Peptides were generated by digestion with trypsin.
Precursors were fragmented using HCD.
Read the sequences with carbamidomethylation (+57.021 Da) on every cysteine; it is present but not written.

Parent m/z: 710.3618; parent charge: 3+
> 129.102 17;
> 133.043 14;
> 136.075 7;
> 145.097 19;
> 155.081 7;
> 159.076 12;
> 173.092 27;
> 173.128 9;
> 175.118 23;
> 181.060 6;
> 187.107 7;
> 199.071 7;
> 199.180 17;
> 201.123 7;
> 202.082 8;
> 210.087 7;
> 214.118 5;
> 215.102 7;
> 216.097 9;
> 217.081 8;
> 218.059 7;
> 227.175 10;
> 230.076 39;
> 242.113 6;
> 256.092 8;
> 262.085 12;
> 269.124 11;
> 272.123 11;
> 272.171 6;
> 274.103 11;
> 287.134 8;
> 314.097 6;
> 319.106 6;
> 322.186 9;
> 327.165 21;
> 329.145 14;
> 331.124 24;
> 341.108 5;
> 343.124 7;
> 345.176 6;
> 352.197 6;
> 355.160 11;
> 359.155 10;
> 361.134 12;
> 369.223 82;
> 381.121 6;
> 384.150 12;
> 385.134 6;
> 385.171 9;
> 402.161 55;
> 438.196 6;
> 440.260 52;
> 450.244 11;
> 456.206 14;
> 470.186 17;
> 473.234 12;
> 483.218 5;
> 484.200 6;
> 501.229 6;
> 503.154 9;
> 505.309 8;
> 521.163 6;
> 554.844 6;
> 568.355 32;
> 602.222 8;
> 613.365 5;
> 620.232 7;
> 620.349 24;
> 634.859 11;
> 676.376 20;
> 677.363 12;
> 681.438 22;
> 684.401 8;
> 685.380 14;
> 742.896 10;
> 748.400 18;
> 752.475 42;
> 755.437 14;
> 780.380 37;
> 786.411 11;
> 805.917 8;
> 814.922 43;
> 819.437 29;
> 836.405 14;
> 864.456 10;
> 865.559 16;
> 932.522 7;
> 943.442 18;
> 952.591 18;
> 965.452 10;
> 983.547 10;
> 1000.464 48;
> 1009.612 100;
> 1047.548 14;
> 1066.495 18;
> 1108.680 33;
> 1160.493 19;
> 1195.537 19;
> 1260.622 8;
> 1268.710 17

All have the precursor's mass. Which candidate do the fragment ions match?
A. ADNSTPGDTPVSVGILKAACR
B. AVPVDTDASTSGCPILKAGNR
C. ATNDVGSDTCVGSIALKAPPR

ATNDVGSDTCVGSIALKAPPR, option C.

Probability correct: 0.99
Fragment ions: y10+ = 1009.612, y3+ = 369.223, b4+ = 402.161, y4+ = 440.260, y16++ = 814.922, y7+ = 752.475, internal ND = 230.076, y11+ = 1108.680, y5+ = 568.355, b2+ = 173.092, internal TND = 331.124, y1+ = 175.118, y6+ = 681.438, y13-H2O++ = 676.376, a2+ = 145.097, y9+ = 952.591, y12+ = 1268.710, y8+ = 865.559, imm. C(cam) = 133.043, internal NDV = 329.145, b17-H2O++ = 836.405, y13++ = 685.380, internal GSDT = 361.134, b4-H2O+ = 384.150, internal TC = 262.085, a5+ = 473.234, y15++ = 786.411, b3-H2O+ = 269.124, y12++ = 634.859, internal DVG = 272.123, y14++ = 742.896, y17++ = 864.456, internal DVGS = 359.155, internal TN = 216.097, internal SI-CO = 173.128, internal DT = 217.081, y10++ = 505.309, y16-H2O++ = 805.917, internal ND-CO = 202.082, b3+ = 287.134, b2-H2O+ = 155.081, internal DT-H2O = 199.071, internal SI = 201.123, internal DV-CO = 187.107, internal DV = 215.102, y2+ = 272.171, b5+ = 501.229, y11++ = 554.844, b5-NH3+ = 484.200, b4-NH3+ = 385.134, y3-NH3+ = 352.197, b5-H2O+ = 483.218